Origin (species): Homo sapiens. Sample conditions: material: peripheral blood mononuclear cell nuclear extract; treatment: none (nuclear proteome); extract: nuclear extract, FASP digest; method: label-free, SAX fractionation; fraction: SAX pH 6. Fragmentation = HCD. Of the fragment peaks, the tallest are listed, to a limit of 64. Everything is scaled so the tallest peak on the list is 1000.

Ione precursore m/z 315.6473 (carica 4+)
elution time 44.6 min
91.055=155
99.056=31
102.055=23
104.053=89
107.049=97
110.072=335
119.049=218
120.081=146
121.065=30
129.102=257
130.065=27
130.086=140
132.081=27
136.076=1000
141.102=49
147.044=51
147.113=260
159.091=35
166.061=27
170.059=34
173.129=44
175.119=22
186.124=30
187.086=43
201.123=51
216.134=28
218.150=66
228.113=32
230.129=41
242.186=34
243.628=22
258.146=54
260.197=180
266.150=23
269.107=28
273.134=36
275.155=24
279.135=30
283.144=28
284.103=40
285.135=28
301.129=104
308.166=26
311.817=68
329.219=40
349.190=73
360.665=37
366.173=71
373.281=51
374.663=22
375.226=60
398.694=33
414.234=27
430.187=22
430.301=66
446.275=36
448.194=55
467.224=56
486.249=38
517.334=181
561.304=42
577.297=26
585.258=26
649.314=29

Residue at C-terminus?
K, lysine.

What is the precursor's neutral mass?
The m/z less the proton mass (1.00728), all multiplied by 4, is 1258.560 Da.

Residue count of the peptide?
The peptide has 9 residues.

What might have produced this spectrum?
YYHFYHMAK
Certainty: 99%

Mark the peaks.
M immonium 104.053, H immonium 110.072, F immonium 120.081, y1-H2O 129.102, y1-NH3 130.086, Y immonium 136.076, y1 147.113, y2-NH3 201.123, y2 218.150, y4++ 243.628, internal-HM 269.107, internal-YH-CO 273.134, internal-HF 285.135, internal-YH 301.129, y7+++ 311.817, y3 349.190, y8+++ 366.173, y6++ 398.694, internal-YHF 448.194, y7++ 467.224, y4 486.249, internal-HFYH 585.258, y5 649.314